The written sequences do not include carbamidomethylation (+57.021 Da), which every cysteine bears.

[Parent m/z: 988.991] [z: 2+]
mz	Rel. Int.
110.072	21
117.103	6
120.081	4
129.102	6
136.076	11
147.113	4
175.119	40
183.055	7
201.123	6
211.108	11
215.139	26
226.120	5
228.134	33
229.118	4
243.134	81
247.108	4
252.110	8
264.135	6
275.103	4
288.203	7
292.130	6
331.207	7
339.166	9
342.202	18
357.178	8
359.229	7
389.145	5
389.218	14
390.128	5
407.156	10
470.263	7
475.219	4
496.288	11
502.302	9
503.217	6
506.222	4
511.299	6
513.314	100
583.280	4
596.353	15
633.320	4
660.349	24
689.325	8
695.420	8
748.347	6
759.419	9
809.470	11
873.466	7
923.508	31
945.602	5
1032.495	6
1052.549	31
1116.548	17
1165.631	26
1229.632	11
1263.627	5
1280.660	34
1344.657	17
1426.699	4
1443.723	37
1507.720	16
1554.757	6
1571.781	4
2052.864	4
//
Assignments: y1+ (175.119); y2+ (288.203); y4+ (513.314); y5+ (660.349); y6+ (759.419); y7+ (873.466); y9+ (1116.548); y10+ (1229.632); y11+ (1344.657); y12+ (1507.720); b2+ (243.134); b3+ (342.202); b4+ (470.263); b5+ (633.320); b6+ (748.347); y4-NH3+ (496.288); y5-CH4SO+ (596.353); y6-CH4SO+ (695.420); y8-CH4SO+ (923.508); y9-CH4SO+ (1052.549); y10-CH4SO+ (1165.631); y11-CH4SO+ (1280.660); y12-CH4SO+ (1443.723); y13-CH4SO+ (1571.781); a2+ (215.139); internal EV-CO (201.123); internal EV-H2O (211.108); internal PQ (226.120); internal VQ (228.134); internal EV (229.118); internal QY-CO (264.135); internal QY (292.130); internal EVQ-H2O (339.166); internal EVQ (357.178); internal QYD (407.156); internal VQYD (506.222); immonium Y (136.076)
Best match: LEVQYDLENNVM[+15.9949]PQIR
Confidence: very strong, 99%
PTMs: oxidation on M12
Calculated mass: 1975.9673 Da
Cleavages seen: 12 of 15
Precursor neutral mass: 1975.967 Da
Residues the ladder does not order: L1-E2, E8-N9, P13-Q14

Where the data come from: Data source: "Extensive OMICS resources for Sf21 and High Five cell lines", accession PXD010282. The study's record names Spodoptera frugiperda and Trichoplusia ni. Experimental condition: strain: Sf21; material: cells; extract: tryptic peptides, high pH reversed-phase prefractionated; method: MaxQuant Andromeda peak list, HCD FTMS. The digest was prepared with trypsin. Fragments with a clear isotope pattern were recalculated as singly charged ions.